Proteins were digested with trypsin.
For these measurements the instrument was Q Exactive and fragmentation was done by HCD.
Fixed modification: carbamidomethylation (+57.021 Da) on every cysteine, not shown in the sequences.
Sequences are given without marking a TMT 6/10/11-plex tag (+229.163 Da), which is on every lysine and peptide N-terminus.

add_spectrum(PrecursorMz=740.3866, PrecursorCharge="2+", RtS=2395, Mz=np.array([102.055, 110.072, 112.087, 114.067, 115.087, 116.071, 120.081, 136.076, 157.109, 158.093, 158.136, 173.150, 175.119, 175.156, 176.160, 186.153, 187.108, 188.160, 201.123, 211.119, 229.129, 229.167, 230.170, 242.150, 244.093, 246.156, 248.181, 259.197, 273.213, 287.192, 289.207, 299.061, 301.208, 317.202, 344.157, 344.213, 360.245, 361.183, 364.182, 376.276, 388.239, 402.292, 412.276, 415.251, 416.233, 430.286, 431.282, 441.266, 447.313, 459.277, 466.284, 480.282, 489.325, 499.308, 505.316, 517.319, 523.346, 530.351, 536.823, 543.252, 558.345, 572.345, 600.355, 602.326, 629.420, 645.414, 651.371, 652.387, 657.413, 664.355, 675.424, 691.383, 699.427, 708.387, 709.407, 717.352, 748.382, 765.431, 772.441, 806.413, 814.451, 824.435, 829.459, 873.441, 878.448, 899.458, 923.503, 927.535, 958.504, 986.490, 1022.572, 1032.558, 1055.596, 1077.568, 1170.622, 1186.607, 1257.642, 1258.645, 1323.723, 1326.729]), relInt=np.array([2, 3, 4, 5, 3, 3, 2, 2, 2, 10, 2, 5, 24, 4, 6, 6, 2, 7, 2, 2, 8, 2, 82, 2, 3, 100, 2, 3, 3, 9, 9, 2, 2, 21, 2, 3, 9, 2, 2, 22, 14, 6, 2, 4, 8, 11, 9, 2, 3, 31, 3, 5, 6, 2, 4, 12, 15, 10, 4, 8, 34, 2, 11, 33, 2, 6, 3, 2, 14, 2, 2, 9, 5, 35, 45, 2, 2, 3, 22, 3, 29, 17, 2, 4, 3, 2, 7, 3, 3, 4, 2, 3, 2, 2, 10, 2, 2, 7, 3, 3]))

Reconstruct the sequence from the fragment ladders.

The neutral mass calculated from the precursor m/z 740.3866 and charge 2+ is 1478.759 Da.

y-ion series, C-terminus onward, starting at 19.018 (water plus a proton):
y1 175.119: +156.101 = R
y2 246.156: +71.037 = A
y3 361.183: +115.027 = D
y5 602.326: +241.143 = perhaps L/I + Q (order unknown)
y6 717.352: +115.026 = D
Step from the final y ion to the whole peptide (MH+): 762.41 = residues not identified by this step

The b series goes from the N-terminus, and its starting value is a proton (1.007):
b1 317.202: +316.195 = S with the terminal +229.16
b2 430.286: +113.084 = L/I
b3 517.319: +87.033 = S
b4 664.355: +147.036 = M(+15.99)
b6 878.448: +214.093 = perhaps D + V (order unknown)

b 664.355 plus y 717.352 differs from the neutral mass plus two protons by 99.07 = V

These singly charged ions give only part of the sequence: SLSM[Oxidation]VD[gap 241.143]DAR. L = Leu or Ile.

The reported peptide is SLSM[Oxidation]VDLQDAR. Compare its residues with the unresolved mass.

LQ accounts for the 241.143 gap (calc. 241.143).
Its calculated mass is 1478.760 Da, and the precursor gives 1478.759.

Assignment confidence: confident, 99%
Ions assigned: 175.119 = y1, 246.156 = y2, 361.183 = y3, 602.326 = y5, 717.352 = y6, 317.202 = b1, 430.286 = b2, 517.319 = b3, 664.355 = b4, 878.448 = b6, 157.109 = y1-18, 158.093 = y1-17, 229.129 = y2-17, 344.157 = y3-17, 899.458 = y8-64, 986.490 = y9-64, 412.276 = b2-18, 499.308 = b3-18, 600.355 = b4-64, 699.427 = b5-64, 814.451 = b6-64, 927.535 = b7-64, 1055.596 = b8-64, 1170.622 = b9-64, 289.207 = a1, 402.292 = a2, 489.325 = a3, 708.387 = parent-64^2, 112.087 = immonium R-17, 230.170 = tag ion